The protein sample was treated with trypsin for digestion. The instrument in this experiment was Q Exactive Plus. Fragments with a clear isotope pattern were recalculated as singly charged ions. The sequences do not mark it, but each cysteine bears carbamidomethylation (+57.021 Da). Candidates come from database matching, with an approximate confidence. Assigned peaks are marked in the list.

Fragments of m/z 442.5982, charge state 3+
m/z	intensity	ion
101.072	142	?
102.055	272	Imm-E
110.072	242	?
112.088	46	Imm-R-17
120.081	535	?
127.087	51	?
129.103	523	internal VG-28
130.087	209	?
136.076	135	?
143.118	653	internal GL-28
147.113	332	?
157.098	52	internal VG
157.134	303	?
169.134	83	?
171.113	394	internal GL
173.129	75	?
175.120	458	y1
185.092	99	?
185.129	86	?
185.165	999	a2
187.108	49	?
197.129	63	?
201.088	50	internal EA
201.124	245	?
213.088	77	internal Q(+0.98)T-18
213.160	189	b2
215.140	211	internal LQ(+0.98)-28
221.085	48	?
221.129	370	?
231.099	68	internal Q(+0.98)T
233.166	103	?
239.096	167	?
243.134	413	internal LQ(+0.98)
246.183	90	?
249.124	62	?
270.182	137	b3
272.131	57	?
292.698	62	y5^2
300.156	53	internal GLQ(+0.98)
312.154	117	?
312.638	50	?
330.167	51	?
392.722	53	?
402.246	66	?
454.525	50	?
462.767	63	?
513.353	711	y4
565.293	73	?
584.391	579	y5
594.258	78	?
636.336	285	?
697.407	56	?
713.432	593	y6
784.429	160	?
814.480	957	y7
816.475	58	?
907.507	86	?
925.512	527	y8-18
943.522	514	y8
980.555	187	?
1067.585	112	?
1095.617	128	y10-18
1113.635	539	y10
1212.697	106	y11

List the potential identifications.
{"IVGLQ(+0.98)TEAPLKR": "99%"}

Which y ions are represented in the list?
y1, y4, y5, y6, y7, y8, y10 and y11.

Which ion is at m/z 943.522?
m/z 943.522 = y8; the last 8 residues (QTEAPLKR), charge 1+.